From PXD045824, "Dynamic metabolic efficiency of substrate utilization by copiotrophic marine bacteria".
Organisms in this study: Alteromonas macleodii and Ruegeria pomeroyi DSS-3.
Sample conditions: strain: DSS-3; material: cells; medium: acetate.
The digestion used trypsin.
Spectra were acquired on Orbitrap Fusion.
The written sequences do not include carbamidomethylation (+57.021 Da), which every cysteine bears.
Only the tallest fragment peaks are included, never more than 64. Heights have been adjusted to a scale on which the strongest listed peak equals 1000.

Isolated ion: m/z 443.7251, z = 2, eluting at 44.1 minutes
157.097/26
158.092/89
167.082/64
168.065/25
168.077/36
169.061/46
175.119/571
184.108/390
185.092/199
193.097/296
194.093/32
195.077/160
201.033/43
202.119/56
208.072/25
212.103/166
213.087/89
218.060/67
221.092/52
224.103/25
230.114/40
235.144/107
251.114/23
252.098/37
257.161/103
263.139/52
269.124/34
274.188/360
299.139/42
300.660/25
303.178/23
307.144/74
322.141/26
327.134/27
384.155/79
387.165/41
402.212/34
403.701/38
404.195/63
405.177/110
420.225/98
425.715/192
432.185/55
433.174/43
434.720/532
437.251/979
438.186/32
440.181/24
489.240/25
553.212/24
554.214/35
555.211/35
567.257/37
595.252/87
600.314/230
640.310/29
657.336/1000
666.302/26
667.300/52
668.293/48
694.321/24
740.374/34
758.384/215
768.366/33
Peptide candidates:
* QTGYYVR 0.99
PTMs: none | Molecular formula: C40H59N11O12 | Calculated monoisotopic mass: 885.4345 Da | Precursor error: +1.3 ppm | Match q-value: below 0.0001 | Source protein: Excinuclease ABC subunit A (SPO2213a, V5V0K4) | Position in protein: 97-103 | Species: Ruegeria pomeroyi | Measured neutral mass: 885.436 Da
Labelled peaks:
157.097/26 unassigned
158.092/89 y1-NH3
167.082/64 unassigned
168.065/25 unassigned
168.077/36 unassigned
169.061/46 unassigned
175.119/571 y1
184.108/390 unassigned
185.092/199 unassigned
193.097/296 GY-CO internal
194.093/32 unassigned
195.077/160 unassigned
201.033/43 unassigned
202.119/56 a2
208.072/25 unassigned
212.103/166 b2-H2O
213.087/89 b2-NH3
218.060/67 unassigned
221.092/52 GY internal
224.103/25 unassigned
230.114/40 b2
235.144/107 YV-CO internal
251.114/23 unassigned
252.098/37 unassigned
257.161/103 y2-NH3
263.139/52 YV internal
269.124/34 b3-H2O
274.188/360 y2
299.139/42 YY-CO internal
300.660/25 y4++
303.178/23 unassigned
307.144/74 unassigned
322.141/26 TGY internal
327.134/27 YY internal
384.155/79 GYY internal
387.165/41 unassigned
402.212/34 unassigned
403.701/38 unassigned
404.195/63 unassigned
405.177/110 unassigned
420.225/98 y3-NH3
425.715/192 unassigned
432.185/55 b4-H2O
433.174/43 b4-NH3
434.720/532 parent-H2O++
437.251/979 y3
438.186/32 unassigned
440.181/24 unassigned
489.240/25 unassigned
553.212/24 unassigned
554.214/35 unassigned
555.211/35 unassigned
567.257/37 unassigned
595.252/87 b5-H2O
600.314/230 y4
640.310/29 y5-NH3
657.336/1000 y5
666.302/26 unassigned
667.300/52 unassigned
668.293/48 unassigned
694.321/24 b6-H2O
740.374/34 y6-H2O
758.384/215 y6
768.366/33 unassigned